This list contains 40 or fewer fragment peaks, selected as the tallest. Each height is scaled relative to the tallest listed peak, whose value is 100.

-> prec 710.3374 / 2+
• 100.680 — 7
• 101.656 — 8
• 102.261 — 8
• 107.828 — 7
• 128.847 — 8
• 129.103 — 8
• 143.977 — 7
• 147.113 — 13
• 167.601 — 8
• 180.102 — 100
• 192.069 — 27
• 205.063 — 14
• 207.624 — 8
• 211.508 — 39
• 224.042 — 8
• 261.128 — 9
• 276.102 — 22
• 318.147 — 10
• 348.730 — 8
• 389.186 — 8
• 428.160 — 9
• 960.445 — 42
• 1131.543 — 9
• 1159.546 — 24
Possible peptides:
1. IM(ox)GAAPITEDEEK (prob. 90%)
Molecular formula: C59H98N14O24S | Error: +0.2 ppm | Taxon: Bacillus subtilis
Fragment assignments:
• 100.680 — 7 = ?
• 101.656 — 8 = ?
• 102.261 — 8 = ?
• 107.828 — 7 = ?
• 128.847 — 8 = ?
• 129.103 — 8 = y1-H2O
• 143.977 — 7 = ?
• 147.113 — 13 = y1
• 167.601 — 8 = ?
• 180.102 — 100 = ?
• 192.069 — 27 = ?
• 205.063 — 14 = ?
• 207.624 — 8 = ?
• 211.508 — 39 = ?
• 224.042 — 8 = ?
• 261.128 — 9 = b2
• 276.102 — 22 = int M(ox)GA
• 318.147 — 10 = b3
• 348.730 — 8 = ?
• 389.186 — 8 = b4
• 428.160 — 9 = ?
• 960.445 — 42 = y8
• 1131.543 — 9 = ?
• 1159.546 — 24 = y11

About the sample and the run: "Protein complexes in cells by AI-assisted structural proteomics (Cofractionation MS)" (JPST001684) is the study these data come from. The analysed material came from Bacillus subtilis subsp. subtilis str. 168. Sample details: strain: 168. Proteolytic enzyme: trypsin. Spectra from Q Exactive.